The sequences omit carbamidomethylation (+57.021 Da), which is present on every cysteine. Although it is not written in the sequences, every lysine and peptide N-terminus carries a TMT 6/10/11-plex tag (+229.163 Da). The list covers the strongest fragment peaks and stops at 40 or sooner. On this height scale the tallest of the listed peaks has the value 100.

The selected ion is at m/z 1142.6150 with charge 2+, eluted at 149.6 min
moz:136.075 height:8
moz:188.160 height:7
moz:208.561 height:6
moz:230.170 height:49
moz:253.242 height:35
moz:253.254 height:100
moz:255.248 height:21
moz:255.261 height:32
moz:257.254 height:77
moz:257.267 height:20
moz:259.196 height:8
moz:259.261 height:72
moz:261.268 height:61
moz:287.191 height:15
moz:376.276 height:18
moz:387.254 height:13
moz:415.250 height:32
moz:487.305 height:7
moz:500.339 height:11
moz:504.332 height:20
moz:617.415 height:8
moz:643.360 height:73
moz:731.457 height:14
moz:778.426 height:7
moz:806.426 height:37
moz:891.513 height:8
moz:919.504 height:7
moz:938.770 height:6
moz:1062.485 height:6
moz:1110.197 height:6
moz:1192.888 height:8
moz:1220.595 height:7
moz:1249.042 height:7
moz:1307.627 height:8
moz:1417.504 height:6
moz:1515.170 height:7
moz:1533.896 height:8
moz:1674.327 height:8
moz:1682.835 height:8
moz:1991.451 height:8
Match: GQIDYLGEDSFVNIQK
Reliability: confident
Other candidates: n/a
PTMs: only the fixed ones | Calculated monoisotopic mass: 2283.2153 Da | Intensity explained: 41% | Backbone bonds with an ion: 11 of 15 | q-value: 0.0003 | From protein: Glycogenin glucosyltransferase (MGAL_10B012400, A0A8B6HP07) | Species: Mytilus galloprovincialis | Precursor neutral mass: 2283.215 Da | Residues whose order the peaks leave open: I3-D4, G7-D9, F11-V12
Annotated peaks:
y1	376.276
y2	504.332
y3	617.415
y4	731.457
b1	287.191
b2	415.250
b4	643.360
b5	806.426
b6	919.504
b9	1220.595
b10	1307.627
y2-NH3	487.305
a1	259.196
a2	387.254
a3	500.339
a5	778.426
a6	891.513
Imm-Y	136.075
intact tag	230.170

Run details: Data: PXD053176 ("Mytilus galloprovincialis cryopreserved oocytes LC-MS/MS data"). Sample origin: Mytilus galloprovincialis. Sample details: material: oocytes; multiplexed conditions: seawater control, DMSO 1.5 M, ethylene glycol 1.5 M, each cryoprotectant with flash freezing or monitored slow freezing; fraction: 4. The digest was prepared with trypsin. Spectra from LTQ Orbitrap Elite.